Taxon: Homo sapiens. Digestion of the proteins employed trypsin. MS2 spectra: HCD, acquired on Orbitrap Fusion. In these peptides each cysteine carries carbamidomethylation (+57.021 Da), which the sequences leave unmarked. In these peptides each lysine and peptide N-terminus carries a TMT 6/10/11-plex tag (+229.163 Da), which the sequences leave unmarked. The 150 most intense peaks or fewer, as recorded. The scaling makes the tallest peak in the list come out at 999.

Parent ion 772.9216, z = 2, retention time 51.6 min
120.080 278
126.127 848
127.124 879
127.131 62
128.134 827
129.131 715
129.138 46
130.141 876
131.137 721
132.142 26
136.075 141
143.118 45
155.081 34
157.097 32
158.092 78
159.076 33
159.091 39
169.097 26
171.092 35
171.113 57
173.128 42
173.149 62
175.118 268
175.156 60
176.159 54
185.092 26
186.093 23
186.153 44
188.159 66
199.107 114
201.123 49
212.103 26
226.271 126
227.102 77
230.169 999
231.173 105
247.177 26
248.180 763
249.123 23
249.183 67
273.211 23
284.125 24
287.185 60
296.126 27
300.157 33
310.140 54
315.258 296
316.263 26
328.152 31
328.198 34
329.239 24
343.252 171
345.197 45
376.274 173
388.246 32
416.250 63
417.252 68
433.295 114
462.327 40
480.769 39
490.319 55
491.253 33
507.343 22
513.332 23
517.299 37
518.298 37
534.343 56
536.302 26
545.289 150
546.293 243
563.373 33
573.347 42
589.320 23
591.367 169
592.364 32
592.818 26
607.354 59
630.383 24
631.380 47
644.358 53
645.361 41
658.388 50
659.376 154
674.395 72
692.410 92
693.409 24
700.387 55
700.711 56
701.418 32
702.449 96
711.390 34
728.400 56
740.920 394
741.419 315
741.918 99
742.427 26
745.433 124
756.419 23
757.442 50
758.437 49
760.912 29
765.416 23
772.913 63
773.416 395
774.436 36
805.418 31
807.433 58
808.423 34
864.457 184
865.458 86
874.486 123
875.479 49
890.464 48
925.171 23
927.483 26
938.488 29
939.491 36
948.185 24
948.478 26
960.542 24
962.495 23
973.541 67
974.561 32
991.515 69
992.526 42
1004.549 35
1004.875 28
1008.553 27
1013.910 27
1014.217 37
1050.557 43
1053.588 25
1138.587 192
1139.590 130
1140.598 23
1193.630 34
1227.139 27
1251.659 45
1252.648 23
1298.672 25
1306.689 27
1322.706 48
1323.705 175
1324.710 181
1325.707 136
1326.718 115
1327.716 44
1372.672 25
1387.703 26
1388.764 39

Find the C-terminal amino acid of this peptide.
R, that is, arginine.

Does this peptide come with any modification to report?
Yes. To be listed: oxidation on M4.

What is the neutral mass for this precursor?
1543.829 Da, obtained as 2 × (m/z − 1.00728).

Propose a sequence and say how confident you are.
IFTM(+15.99)AEVYGIR
Confidence: 98%

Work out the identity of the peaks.
imm(F) (120.080) | tag reporter (126.127) | tag reporter (127.124) | tag reporter (127.131) | tag reporter (128.134) | tag reporter (129.131) | tag reporter (129.138) | tag reporter (130.141) | tag reporter (131.137) | tag reporter isotope (132.142) | imm(Y) (136.075) | y1-NH3 (158.092) | y1 (175.118) | whole tag (230.169) | whole tag isotope (231.173) | a1 (315.258) | a1 isotope (316.263) | y3-NH3 (328.198) | b1 (343.252) | a2 (462.327) | b2 (490.319) | y4-NH3 (491.253) | a3 (563.373) | b3 (591.367) | y5 (607.354) | p-CH4SO(2+) (740.920) | p-CH4SO(2+) isotope (741.419) | p-CH4SO(2+) 2nd isotope (741.918) | p(2+) (772.913) | y7 (807.433) | b6-CH4SO (874.486) | y8-CH4SO (890.464) | b6 (938.488) | y9-CH4SO (991.515) | y9-CH4SO isotope (992.526) | y10-CH4SO (1138.587) | y10-CH4SO isotope (1139.590) | y10-CH4SO 2nd isotope (1140.598) | b9-CH4SO (1193.630)

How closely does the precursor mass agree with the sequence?
+1.0 ppm, based on a calculated m/z of 772.9208.

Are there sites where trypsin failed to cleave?
No, none.

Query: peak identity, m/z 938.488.
m/z: 938.488 | Ion: b6 | Description: the first 6 residues (IFTMAE), charge 1+

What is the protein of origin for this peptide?
Importin-9 (IPO9, Q96P70), residues 196 to 206.